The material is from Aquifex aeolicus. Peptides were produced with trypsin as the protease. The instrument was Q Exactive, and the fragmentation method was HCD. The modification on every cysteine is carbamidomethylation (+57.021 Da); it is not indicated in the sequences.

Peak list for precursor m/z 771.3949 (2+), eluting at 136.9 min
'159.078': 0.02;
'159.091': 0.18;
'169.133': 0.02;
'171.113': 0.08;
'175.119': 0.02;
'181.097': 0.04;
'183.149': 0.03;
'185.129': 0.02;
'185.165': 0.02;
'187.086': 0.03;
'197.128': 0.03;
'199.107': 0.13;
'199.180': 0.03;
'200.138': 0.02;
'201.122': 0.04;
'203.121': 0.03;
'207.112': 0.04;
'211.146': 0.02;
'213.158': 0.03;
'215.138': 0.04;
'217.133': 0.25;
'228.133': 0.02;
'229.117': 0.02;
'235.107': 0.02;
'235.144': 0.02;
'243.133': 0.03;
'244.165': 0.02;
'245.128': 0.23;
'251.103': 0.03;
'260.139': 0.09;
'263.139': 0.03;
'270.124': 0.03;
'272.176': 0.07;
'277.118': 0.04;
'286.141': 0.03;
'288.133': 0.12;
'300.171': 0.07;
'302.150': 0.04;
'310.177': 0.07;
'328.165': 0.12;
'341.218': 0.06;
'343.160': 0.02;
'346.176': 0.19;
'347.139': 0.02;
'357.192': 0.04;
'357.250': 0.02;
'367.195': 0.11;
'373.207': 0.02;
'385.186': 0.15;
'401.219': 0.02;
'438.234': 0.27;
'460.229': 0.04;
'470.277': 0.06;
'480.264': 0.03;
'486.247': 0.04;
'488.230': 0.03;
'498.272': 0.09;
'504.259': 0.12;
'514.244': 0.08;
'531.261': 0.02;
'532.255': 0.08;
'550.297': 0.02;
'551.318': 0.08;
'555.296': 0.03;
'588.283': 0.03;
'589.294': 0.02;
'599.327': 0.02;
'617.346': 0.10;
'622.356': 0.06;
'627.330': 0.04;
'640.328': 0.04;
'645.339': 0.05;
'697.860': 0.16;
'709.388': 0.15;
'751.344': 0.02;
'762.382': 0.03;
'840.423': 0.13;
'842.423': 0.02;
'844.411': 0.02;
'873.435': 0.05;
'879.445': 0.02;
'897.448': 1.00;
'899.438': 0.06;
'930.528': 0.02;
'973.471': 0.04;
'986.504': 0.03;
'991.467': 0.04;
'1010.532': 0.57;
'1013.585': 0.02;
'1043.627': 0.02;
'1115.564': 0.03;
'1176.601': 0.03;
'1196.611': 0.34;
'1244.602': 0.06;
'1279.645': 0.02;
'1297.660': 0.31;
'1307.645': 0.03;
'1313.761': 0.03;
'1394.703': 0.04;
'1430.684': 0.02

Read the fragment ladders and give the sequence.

Converting the precursor at m/z 771.3949 (2+) to neutral mass gives 1540.775 Da.

From a start of water plus a proton (19.018), the y ions read from the C-terminal end:
y2 310.177: +291.159 = possibly K + Y (order not shown)
y3 367.195: +57.018 = G
y4 438.234: +71.039 = A
y5 551.318: +113.084 = L/I
y6 622.356: +71.038 = A
y7 709.388: +87.032 = S
y8 840.423: +131.035 = M
y9 897.448: +57.025 = G
y10 1010.532: +113.084 = L/I
y11 1196.611: +186.079 = W
y12 1297.660: +101.049 = T
y13 1394.703: +97.043 = P
Remainder from the last y ion to MH+: 147.08 = F

The b series is read from the N-terminus and starts from a proton (1.007):
b2 245.128: +244.121 = possibly F + P, or L/I + M (order not shown)
b3 346.176: +101.048 = T
b4 532.255: +186.079 = W
b5 645.339: +113.084 = L/I
b? 991.467: +346.128 = possibly C(+57.02) + W (order not shown)

Result: FPTWLGMSALAG<gap 291.159>, incomplete where a mass is shown. L stands for leucine or isoleucine, which have the same mass.

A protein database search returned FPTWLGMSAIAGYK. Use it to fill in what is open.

YK weighs 291.158, for the gap of 291.159.
Calculated mass 1540.775 Da; observed 1540.775 Da.

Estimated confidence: near certain
Fragment ions:
159.078 internal SA
159.091 Imm-W
171.113 internal LG
181.097 internal PT-H2O
185.129 internal AI
199.107 internal PT
217.133 a2
245.128 b2
260.139 internal TW-CO
270.124 internal TW-H2O
272.176 internal WL-CO
288.133 internal TW
300.171 internal WL
310.177 y2
328.165 b3-H2O
346.176 b3
347.139 internal GMSA
357.192 internal WLG
367.195 y3
385.186 internal PTW
401.219 internal TWL
438.234 y4
488.230 internal WLGM
498.272 internal PTWL
504.259 a4
514.244 b4-H2O
532.255 b4
551.318 y5
617.346 a5
622.356 y6
627.330 b5-H2O
640.328 y12-H2O 2+
645.339 b5
697.860 y13 2+
709.388 y7
762.382 prec-H2O 2+
840.423 y8
879.445 y9-H2O
897.448 y9
991.467 b9
1010.532 y10
1196.611 y11
1279.645 y12-H2O
1297.660 y12
1394.703 y13